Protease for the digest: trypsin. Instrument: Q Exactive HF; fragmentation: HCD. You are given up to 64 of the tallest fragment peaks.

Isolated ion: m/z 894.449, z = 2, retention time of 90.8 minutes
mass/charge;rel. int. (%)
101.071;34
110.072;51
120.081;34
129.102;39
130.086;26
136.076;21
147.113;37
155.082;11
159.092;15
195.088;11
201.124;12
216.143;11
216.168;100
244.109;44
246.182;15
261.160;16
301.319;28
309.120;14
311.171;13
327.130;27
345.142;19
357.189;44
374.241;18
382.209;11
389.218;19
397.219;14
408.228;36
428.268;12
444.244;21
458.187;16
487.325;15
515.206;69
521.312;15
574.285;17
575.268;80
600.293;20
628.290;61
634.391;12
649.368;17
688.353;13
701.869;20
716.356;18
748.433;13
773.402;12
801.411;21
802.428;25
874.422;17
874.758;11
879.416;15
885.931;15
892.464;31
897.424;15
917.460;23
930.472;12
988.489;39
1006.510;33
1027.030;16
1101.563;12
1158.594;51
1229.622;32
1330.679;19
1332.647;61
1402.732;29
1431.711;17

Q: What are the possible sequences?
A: WGLVCAGLADMARPAEK 0.99

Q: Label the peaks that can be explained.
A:
mz,ion
1332.647,y13
1158.594,y11
244.109,b2
357.189,b3
129.102,y1-H2O
988.489,y9
147.113,y1
1229.622,y12
130.086,y1-NH3
802.428,y7
917.460,y8
801.411,y16(2+)
444.244,y4
716.356,y14(2+)
1431.711,y14
159.092,W immonium
885.931,prec-NH3(2+)
1101.563,y10

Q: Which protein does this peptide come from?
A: Mitochondrial pyruvate carrier 2 (Mpc2, Q9D023), residues 50 to 66.